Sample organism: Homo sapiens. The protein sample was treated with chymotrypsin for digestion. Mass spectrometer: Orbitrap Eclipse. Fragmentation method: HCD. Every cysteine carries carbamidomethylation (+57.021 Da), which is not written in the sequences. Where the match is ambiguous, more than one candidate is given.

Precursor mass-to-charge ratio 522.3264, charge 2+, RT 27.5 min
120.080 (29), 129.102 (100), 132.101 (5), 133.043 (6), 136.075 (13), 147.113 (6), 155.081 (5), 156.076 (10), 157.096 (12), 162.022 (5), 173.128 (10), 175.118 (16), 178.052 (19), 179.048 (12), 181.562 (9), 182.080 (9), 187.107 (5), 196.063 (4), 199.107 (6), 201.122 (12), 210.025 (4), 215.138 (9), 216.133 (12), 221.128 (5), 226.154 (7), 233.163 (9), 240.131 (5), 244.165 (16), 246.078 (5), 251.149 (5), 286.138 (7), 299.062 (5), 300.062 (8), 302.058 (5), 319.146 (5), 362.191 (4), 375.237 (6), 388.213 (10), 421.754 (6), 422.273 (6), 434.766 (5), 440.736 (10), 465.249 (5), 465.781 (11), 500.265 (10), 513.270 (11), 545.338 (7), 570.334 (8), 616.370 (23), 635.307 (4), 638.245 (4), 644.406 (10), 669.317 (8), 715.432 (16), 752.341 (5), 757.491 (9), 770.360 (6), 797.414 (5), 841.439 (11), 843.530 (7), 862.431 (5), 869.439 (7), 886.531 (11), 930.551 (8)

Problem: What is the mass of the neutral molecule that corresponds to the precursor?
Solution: Neutral mass: 1042.638 Da; formula: (m/z − 1.00728) × 2.

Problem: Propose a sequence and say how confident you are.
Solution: ISKVSIATPK, 0.99

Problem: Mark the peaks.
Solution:
147.113 y1
244.165 y2
616.370 y6
715.432 y7
843.530 y8
422.273 y8²⁺
930.551 y9
465.781 y9²⁺
201.122 b2
129.102 y1-H2O
226.154 y2-H2O
173.128 a2

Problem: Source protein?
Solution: Pleckstrin homology domain-containing family A member 2 (PLEKHA2, Q9HB19), residues 64 to 73.

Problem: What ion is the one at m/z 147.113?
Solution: m/z 147.113 is due to y1, that is, the last residue (K), charge 1+.

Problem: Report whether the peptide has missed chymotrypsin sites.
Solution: No.

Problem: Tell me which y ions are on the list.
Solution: y1, y2, y6, y7, y8 and y9.